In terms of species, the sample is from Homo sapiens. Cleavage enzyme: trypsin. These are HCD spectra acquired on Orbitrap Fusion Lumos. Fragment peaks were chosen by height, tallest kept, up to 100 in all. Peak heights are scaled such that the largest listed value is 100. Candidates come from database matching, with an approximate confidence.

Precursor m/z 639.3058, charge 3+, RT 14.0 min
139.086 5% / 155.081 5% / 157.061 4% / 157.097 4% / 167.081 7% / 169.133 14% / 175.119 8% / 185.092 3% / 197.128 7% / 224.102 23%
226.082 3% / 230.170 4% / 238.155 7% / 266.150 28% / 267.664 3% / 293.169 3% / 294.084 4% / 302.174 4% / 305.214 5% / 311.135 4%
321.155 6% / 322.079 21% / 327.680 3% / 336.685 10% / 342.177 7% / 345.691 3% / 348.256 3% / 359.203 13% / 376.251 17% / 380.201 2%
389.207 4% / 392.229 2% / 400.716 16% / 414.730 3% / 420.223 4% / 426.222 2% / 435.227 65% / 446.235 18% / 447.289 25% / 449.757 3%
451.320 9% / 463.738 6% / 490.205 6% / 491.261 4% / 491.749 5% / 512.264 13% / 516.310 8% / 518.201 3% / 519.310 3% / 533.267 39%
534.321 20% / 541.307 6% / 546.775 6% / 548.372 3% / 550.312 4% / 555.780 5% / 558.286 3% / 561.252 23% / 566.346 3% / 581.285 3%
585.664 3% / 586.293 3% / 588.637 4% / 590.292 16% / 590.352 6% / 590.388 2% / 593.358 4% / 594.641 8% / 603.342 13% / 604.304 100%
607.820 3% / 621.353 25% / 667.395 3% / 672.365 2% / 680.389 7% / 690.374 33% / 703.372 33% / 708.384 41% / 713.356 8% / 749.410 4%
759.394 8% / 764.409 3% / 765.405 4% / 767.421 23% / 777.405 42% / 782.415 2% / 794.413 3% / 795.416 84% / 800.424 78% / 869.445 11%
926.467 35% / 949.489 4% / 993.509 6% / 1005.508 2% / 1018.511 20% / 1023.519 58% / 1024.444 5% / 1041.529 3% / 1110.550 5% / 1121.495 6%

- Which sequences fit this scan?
  (tmtpro)-AASSSSPGS(ph)PVASSPSR
Assignment confidence: very strong, 99%

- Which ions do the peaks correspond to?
  604.304	y(6)
795.416	b(6)
800.424	y(8)
435.227	y(9)-H3PO4++
1023.519	y(11)-H3PO4
777.405	b(6)-H2O
708.384	b(5)
533.267	y(5)
926.467	y(10)-H3PO4
703.372	y(7)
690.374	b(5)-H2O
621.353	b(4)
447.289	b(2)
767.421	a(6)
561.252	y(11)++
322.079	int(PGS(ph))
534.321	b(3)
1018.511	b(9)-H3PO4
446.235	y(4)
376.251	b(1)
400.716	y(8)++
169.133	int(PV-CO)
603.342	b(4)-H2O
359.203	y(3)
512.264	y(11)-H3PO4++
869.445	y(9)-H3PO4
175.119	y(1)
516.310	b(3)-H2O
680.389	a(5)
167.081	int(SP-H2O)
342.177	y(3)-NH3
197.128	int(PV)
1121.495	y(11)
463.738	y(10)-H3PO4++
555.780	y(12)-H3PO4++
155.081	int(PG)
1024.444	y(10)
1110.550	y(12)-H3PO4
305.214	whole tag
157.097	int(SP-CO)
593.358	a(4)
949.489	b(8)
586.293	y(6)-H2O
185.092	int(SP)
348.256	a(1)
518.201	int(PGS(ph)PV)
782.415	y(8)-H2O